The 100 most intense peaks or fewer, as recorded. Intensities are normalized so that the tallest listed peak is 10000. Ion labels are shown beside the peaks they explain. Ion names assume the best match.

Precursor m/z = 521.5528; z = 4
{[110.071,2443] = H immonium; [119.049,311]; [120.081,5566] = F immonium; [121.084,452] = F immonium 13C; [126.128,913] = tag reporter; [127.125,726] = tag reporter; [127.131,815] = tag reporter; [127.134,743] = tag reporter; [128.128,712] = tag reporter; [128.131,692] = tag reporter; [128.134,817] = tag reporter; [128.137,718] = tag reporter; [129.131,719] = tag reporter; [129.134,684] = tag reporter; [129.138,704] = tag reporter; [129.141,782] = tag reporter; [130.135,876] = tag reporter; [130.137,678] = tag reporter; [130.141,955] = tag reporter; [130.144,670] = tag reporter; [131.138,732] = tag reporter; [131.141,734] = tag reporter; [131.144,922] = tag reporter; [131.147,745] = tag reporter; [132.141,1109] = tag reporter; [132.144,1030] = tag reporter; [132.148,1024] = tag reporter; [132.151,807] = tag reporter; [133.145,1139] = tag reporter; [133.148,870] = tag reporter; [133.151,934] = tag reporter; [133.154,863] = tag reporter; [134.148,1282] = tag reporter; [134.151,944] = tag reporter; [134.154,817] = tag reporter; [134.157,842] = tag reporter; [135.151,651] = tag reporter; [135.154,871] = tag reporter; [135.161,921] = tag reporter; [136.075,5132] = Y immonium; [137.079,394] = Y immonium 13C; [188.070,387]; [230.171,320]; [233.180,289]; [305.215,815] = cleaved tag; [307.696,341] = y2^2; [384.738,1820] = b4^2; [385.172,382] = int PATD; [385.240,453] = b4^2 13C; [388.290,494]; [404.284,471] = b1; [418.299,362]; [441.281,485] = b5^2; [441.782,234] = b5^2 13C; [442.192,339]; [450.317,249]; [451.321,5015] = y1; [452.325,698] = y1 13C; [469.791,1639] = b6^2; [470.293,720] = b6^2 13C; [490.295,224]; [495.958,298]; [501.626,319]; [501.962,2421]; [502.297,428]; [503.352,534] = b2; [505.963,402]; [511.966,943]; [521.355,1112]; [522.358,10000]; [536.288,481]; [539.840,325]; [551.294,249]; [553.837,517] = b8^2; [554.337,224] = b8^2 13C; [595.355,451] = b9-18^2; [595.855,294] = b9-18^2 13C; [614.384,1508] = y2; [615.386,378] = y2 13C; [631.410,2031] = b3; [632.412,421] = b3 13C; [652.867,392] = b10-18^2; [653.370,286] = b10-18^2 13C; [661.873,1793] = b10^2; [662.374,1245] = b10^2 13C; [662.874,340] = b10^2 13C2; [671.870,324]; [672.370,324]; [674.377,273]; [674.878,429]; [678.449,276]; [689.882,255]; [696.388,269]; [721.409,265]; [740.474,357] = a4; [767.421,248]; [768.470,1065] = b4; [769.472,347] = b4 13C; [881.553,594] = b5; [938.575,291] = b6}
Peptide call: [TMTpro]-VVQHLGPATDFYK[TMTpro] (99%)
Modifications: a TMTpro tag on the N-terminus and a TMTpro tag on K13
Elemental formula: C85[13C]14H153N19[15N]4O25
Calculated monoisotopic mass: 2082.1759 Da
Error: +3.0 ppm
Cleavages seen: 10 of 12
From protein: Protein transport protein Sec24B (SEC24B, O95487)
Location: 837-849
Taxon: Homo sapiens

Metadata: Sample from Homo sapiens. The sample: material: cells. The digest was prepared with trypsin. The experiment used HCD for fragmentation.